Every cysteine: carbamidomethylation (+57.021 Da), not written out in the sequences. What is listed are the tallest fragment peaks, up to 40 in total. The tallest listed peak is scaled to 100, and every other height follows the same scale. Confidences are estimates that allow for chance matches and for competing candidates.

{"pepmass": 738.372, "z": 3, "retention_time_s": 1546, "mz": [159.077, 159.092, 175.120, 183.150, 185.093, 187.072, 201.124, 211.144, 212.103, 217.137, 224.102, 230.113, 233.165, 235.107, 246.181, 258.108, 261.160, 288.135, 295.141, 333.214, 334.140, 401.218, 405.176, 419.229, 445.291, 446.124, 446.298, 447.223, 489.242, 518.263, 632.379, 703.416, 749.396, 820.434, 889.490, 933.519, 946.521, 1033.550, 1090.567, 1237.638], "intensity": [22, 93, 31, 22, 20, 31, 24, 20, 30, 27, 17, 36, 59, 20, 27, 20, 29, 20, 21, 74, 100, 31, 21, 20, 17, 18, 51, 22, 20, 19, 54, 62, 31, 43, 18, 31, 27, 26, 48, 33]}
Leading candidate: ADFIAAGTTQFGSGWAWLSVK [0.99]
Modifications: none
Formula: C104H149N25O29
Cleavages seen: 14 of 20
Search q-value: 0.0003
Precursor neutral mass: 2212.094 Da
Order not shown by the fragments: A1-D2, A6-Q10, V20-K21
Marked peaks:
a2 159.077
immonium W 159.092
b2 187.072
internal-LS 201.124
internal-TQ-18 212.103
internal-TQ 230.113
internal-FI-28 233.165
y2 246.181
internal-FI 261.160
y3 333.214
b3 334.140
a4 419.229
y4 446.298
b4 447.223
b5 518.263
y5 632.379
y6 703.416
y7 889.490
y8 946.521
y9 1033.550
y10 1090.567
y11 1237.638

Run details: enzyme=trypsin. Fragmentation: HCD; instrument: Q Exactive.